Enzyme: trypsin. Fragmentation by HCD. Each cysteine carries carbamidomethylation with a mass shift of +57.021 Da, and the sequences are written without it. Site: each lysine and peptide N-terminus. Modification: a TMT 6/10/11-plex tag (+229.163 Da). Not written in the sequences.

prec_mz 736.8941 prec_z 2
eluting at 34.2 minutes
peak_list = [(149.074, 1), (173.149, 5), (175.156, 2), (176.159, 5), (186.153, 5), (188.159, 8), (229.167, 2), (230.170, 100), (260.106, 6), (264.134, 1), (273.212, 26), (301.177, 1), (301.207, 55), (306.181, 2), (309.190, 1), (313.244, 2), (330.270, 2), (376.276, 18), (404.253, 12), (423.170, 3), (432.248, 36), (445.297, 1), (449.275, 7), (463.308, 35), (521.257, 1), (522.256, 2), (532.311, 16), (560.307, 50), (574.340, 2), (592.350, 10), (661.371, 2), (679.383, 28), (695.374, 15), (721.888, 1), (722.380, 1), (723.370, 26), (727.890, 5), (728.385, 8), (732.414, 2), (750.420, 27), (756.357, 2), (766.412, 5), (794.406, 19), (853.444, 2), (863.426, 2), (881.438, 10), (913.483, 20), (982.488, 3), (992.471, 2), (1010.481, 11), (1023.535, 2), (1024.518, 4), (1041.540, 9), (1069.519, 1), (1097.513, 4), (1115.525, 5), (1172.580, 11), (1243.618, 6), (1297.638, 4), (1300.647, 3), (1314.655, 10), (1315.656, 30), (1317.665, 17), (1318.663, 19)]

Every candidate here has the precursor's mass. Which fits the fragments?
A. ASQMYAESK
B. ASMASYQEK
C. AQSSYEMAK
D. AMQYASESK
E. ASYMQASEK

Answer: D, AMQYASESK. How many b and y ions does each candidate match? 8 for A, 4 for B, 4 for C, 16 for D and 6 for E.

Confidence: high
Matched peaks:
mz,ion
230.170,tag ion
301.207,b1
560.307,b3
432.248,b2
463.308,y2
679.383,y4
750.420,y5
273.212,a1
723.370,b4
913.483,y6
794.406,b5
376.276,y1
532.311,a3
695.374,a4
404.253,a2
1010.481,b7
1172.580,y8
592.350,y3
881.438,b6
1041.540,y7
728.385,precursor-NH3^2
260.106,int(MQ)
727.890,precursor-H2O^2
766.412,a5
1024.518,y7-NH3
1097.513,b8
982.488,a7
423.170,int(MQY)
853.444,a6
992.471,b7-H2O
574.340,y3-H2O
661.371,y4-H2O
1023.535,y7-H2O
863.426,b6-H2O
732.414,y5-H2O
445.297,y2-H2O
1069.519,a8